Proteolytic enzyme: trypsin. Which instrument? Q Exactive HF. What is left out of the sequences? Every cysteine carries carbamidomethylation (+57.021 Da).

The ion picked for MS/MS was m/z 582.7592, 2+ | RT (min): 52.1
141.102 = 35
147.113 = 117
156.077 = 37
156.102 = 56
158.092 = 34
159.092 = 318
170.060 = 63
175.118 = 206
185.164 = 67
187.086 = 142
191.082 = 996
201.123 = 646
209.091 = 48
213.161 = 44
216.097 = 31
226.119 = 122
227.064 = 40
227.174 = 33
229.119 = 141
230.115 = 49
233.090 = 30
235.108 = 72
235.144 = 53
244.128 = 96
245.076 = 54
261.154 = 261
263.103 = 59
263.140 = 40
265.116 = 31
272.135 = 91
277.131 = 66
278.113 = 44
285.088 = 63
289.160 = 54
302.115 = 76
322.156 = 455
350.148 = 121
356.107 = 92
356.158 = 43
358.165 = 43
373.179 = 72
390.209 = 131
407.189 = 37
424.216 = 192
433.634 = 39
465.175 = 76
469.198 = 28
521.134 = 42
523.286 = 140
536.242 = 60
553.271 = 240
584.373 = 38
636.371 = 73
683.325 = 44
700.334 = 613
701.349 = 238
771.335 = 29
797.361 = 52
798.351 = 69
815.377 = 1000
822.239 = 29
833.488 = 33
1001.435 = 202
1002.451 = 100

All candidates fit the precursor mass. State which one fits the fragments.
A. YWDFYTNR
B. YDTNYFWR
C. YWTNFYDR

The peptide is YWDFYTNR (A). Counting the matched b and y ions gives 9 for A, 2 for B and 4 for C.

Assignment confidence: very strong
Assigned peaks: 175.118 is y1 | 289.160 is y2 | 390.209 is y3 | 553.271 is y4 | 700.334 is y5 | 815.377 is y6 | 1001.435 is y7 | 350.148 is b2 | 465.175 is b3 | 158.092 is y1-NH3 | 272.135 is y2-NH3 | 373.179 is y3-NH3 | 536.242 is y4-NH3 | 797.361 is y6-H2O | 798.351 is y6-NH3 | 322.156 is a2 | 216.097 is int(TN) | 235.108 is int(DF-CO) | 263.103 is int(DF) | 265.116 is int(YT) | 302.115 is int(WD) | 159.092 is Imm-W